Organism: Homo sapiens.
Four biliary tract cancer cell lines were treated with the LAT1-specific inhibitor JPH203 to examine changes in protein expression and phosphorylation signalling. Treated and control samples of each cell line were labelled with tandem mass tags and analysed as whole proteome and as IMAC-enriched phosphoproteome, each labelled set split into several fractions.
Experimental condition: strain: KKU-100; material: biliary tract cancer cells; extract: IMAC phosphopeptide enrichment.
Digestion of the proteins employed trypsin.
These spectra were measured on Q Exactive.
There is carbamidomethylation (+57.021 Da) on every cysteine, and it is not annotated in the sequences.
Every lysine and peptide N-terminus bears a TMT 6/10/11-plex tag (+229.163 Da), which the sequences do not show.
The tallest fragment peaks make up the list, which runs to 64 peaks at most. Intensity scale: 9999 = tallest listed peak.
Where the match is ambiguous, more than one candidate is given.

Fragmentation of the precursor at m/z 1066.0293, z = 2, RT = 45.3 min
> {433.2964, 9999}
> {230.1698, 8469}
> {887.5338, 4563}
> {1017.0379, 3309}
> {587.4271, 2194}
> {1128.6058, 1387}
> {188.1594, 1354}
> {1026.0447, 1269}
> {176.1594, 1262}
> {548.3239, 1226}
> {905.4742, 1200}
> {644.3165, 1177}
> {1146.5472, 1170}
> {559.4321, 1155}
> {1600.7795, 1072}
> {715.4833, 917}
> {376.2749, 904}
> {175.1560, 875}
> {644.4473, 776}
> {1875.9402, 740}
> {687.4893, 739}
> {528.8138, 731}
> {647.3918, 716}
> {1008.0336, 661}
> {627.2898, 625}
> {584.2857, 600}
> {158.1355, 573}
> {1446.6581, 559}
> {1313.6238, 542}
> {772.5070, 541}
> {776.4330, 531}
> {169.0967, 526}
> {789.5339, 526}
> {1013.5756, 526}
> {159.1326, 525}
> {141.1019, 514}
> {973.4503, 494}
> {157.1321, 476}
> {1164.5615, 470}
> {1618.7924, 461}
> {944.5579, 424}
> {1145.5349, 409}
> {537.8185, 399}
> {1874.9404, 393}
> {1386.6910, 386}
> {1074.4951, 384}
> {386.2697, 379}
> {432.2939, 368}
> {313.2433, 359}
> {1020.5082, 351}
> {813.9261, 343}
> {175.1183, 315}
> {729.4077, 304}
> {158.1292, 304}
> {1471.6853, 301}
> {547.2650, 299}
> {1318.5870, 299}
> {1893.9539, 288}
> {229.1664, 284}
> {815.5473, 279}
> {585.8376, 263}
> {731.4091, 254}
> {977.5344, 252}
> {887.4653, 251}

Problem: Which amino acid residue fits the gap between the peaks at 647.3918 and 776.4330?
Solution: Observed 129.0412, residue mass 129.0426, matched to glutamate (E).

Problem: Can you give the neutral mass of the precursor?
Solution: 2130.044 Da; that is (m/z − 1.00728) times 2.

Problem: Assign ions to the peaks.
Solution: 376.27: y1 +K; 433.30: y2 +G; 548.32: y3 +D; 647.39: y4 +V; 776.43: y5 +E; 905.47: y6 +E; 1020.51: y7 +D; 587.43: b1 +K; 644.45: b2 +G; 715.48: b3 +A; 772.51: b4 +G; 887.53: b5 +D; 944.56: b6 +G; 887.47: y6-18; 1146.55: y9-98; 1318.59: y11-98; 1446.66: y13-98; 1013.58: b7-98; 1128.61: b8-98; 1386.69: b10-98; 1600.78: b12-98; 559.43: a1; 687.49: a3; 1017.04: p-98^2; 230.17: whole tag

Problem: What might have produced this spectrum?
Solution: KGAGDGS[+79.9663]DEEVDGK
Assignment confidence: 99%

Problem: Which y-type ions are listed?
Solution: y1, y2, y3, y4, y5, y6 and y7.

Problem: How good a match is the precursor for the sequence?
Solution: Theory gives m/z 1066.0298; the error is then -0.5 ppm.

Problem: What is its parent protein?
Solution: Myosin-9 (MYH9, P35579), residues 1937 to 1950.

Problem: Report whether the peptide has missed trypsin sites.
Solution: Missed cleavage count: 1; located after K1.